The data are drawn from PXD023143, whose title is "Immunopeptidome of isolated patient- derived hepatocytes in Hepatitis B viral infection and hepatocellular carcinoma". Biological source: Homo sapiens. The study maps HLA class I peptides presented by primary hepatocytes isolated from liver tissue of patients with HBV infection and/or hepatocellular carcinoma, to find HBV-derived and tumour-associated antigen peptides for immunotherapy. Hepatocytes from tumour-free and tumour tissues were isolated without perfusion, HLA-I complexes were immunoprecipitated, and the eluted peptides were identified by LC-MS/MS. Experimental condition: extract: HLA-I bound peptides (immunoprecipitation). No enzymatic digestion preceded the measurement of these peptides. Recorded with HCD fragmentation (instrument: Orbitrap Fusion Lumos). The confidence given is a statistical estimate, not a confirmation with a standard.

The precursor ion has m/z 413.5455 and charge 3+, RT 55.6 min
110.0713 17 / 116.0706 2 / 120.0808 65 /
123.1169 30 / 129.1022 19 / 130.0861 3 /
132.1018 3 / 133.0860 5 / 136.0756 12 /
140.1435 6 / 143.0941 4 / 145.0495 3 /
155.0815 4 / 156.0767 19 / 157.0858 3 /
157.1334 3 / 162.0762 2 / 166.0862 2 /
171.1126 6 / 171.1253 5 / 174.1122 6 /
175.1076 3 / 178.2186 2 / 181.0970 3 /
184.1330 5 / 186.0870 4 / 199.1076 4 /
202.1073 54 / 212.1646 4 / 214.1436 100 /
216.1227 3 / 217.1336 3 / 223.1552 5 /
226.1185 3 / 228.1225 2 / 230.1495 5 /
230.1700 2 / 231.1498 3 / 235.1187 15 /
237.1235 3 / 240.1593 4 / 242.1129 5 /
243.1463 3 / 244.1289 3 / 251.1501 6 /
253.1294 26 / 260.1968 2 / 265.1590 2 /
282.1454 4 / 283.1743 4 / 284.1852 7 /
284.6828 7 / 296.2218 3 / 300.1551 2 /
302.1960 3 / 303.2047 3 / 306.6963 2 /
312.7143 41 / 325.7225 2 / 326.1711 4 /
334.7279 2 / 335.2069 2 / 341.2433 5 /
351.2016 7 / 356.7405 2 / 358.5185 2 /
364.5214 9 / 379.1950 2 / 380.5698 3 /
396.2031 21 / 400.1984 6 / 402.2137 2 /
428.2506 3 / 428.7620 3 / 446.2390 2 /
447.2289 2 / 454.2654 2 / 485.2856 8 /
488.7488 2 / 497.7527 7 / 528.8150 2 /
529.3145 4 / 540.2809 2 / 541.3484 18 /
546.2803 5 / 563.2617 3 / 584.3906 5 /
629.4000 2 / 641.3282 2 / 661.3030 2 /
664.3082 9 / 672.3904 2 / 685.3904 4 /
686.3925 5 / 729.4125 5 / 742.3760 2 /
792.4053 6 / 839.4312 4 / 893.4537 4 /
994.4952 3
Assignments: 110.07 (imm(H)); 120.08 (imm(F)); 136.08 (imm(Y)); 156.08 (y1); 217.13 (a2); 235.12 (y2-H2O); 253.13 (y2); 282.15 (internal PTT-H2O); 300.16 (internal PTT); 364.52 (y9+++); 400.20 (y3); 428.25 (internal PTTK); 447.23 (b4); 488.75 (y8-H2O++); 497.75 (y8++); 540.28 (internal KTYF); 546.28 (y9++); 563.26 (y4); 664.31 (y5); 792.41 (y6); 839.43 (b7); 893.45 (y7); 994.50 (y8)
Peptide matches:
1) FPTTKTYFPH - 99%
Formula: C61H83N13O15; Calculated mass: 1237.6132 Da; Precursor error: +1.2 ppm